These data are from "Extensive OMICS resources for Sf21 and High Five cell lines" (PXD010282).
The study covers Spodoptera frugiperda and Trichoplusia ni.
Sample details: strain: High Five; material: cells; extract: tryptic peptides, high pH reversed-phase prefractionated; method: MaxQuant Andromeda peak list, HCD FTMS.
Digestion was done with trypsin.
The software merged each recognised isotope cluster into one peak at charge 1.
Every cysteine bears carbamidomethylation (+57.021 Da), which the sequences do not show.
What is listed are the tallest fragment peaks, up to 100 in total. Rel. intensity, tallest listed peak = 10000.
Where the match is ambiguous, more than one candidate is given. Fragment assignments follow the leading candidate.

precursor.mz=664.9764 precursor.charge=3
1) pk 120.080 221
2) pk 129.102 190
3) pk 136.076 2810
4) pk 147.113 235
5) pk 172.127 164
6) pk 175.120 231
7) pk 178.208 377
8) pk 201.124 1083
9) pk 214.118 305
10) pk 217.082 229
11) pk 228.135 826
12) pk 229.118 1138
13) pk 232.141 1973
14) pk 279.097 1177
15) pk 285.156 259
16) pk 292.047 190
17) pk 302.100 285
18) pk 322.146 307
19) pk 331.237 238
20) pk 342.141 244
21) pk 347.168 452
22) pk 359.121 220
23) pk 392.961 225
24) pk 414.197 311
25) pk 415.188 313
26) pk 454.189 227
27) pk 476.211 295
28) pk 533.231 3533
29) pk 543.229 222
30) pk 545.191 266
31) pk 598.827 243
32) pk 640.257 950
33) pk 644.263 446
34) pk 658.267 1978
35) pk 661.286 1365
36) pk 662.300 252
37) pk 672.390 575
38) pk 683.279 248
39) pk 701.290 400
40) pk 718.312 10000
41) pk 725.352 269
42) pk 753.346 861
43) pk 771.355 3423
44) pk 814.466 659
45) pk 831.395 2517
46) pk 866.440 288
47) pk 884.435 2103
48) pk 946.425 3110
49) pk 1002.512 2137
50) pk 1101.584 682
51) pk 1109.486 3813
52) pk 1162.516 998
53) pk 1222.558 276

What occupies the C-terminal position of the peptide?
Arginine, i.e. R.

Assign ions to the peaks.
718.312 → y7+
1109.486 → y10+
533.231 → y5+
771.355 → b8+
946.425 → y9+
136.076 → imm Y
831.395 → y8+
884.435 → b9+
658.267 → b7+
232.141 → y2+
661.286 → y6+
279.097 → internal YD
229.118 → b2+
201.124 → a2+
1162.516 → b11+
640.257 → b7-H2O+
753.346 → b8-H2O+
347.168 → y3+
644.263 → y6-NH3+
701.290 → y7-NH3+
414.197 → internal DIGQ
322.146 → y6-H2O++
476.211 → y4+
302.100 → internal N[Deamidated]GE
1222.558 → y11+
175.120 → y1+
454.189 → b5-H2O+
359.121 → internal DAGN[Deamidated]

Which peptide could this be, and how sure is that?
LDAGN[Deamidated]GEIIYDIGQGEDGR
Est. probability: 0.90